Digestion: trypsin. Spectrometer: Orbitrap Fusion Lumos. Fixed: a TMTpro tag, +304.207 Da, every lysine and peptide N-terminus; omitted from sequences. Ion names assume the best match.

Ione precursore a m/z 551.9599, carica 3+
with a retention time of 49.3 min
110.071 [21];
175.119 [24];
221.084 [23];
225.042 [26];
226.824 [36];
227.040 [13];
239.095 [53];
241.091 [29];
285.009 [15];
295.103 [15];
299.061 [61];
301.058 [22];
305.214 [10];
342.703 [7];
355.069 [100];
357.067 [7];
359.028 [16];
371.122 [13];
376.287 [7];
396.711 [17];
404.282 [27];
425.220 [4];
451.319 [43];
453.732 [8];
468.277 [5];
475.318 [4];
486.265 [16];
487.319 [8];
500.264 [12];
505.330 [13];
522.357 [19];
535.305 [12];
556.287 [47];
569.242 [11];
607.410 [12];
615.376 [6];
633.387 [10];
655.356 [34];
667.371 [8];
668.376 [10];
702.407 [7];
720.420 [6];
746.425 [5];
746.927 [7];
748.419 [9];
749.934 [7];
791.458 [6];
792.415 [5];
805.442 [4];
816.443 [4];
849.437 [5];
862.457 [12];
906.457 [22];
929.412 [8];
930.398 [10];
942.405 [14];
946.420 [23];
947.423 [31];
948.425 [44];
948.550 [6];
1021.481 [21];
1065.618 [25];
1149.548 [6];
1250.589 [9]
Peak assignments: y1 +R (175.119); y4 +YFA (556.287); y5 +V (655.356); y6 +H (792.415); y6 2+ (396.711); y7 +G (849.437); y7 2+ (425.220); y8 +G (906.457); y8 2+ (453.732); y9 +N(+0.98) (1021.481); y10 +Q (1149.548); y11 +T (1250.589); b1 +V (404.282); b2 +T (505.330); b3 +Q (633.387); b4 +N(+0.98) (748.419); b5 +G (805.442); b6 +G (862.457); b7 2+ +H (500.264); b2-H2O (487.319); b3-H2O (615.376); a1 (376.287); a4 (720.420); H immonium (110.071); whole tag (305.214)
Putative peptide: VTQN(+0.98)GGHVYFAR (0.99)
PTMs: deamidation on N4
Formula: C68[13C]7H113N19[15N]2O21
Calculated monoisotopic mass: 1652.8595 Da
Explained intensity: 31%
Backbone bonds with an ion: 9 of 11
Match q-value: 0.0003
Residues whose order the peaks leave open: Y9-A11